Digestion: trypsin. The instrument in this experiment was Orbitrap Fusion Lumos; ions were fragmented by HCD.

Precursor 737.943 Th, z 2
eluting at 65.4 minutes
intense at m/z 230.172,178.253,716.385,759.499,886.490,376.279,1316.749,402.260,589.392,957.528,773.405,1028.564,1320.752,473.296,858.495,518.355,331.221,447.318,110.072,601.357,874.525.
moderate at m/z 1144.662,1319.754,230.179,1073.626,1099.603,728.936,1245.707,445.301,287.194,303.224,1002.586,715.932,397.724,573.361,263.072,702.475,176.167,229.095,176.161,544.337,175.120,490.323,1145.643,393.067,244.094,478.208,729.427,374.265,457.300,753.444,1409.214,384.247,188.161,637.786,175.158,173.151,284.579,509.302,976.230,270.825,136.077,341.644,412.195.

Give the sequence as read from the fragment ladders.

Since the precursor at m/z 737.943 has charge 2+, its neutral mass is 1473.871 Da.

y series (read from the C-terminus; start 19.018, water plus a proton):
y1 376.279: +357.261 = K(+229.16)
y2 447.318: +71.039 = A
y3 518.355: +71.037 = A
y4 589.392: +71.037 = A
y5 702.475: +113.083 = L/I
y6 759.499: +57.024 = G
y7 874.525: +115.026 = D
y8 1002.586: +128.061 = Q
y9 1073.626: +71.040 = A
y10 1144.662: +71.036 = A
Subtracting the last y ion from MH+: 330.22 = T with the terminal +229.16

Take a proton (1.007) as the start and read the b series from the N-terminus:
b1 331.221: +330.214 = T with the terminal +229.16
b2 402.260: +71.039 = A
b3 473.296: +71.036 = A
b4 601.357: +128.061 = Q
b5 716.385: +115.028 = D
b6 773.405: +57.020 = G
b7 886.490: +113.085 = L/I
b8 957.528: +71.038 = A
b9 1028.564: +71.036 = A
b10 1099.603: +71.039 = A
Delta mass, final b ion to full peptide (MH+ minus water): 357.27 = K(+229.16)

Result: [+229.1629]-TAAQDGIAAAK[+229.1629], 1473.856 Da (calculated). The mass differences alone cannot distinguish L from I.

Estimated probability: 0.99
Fragment annotation: 230.172 is whole tag, 244.094 is internal QD, 303.224 is a(1), 331.221 is b(1), 374.265 is a(2), 376.279 is y(1), 384.247 is b(2)-H2O, 402.260 is b(2), 445.301 is a(3), 447.318 is y(2), 473.296 is b(3), 518.355 is y(3), 573.361 is a(4), 589.392 is y(4), 601.357 is b(4), 702.475 is y(5), 716.385 is b(5), 728.936 is precursor-H2O²⁺, 729.427 is precursor-NH3²⁺, 759.499 is y(6), 773.405 is b(6), 858.495 is a(7), 874.525 is y(7), 886.490 is b(7), 957.528 is b(8), 1002.586 is y(8), 1028.564 is b(9), 1073.626 is y(9), 1099.603 is b(10), 1144.662 is y(10)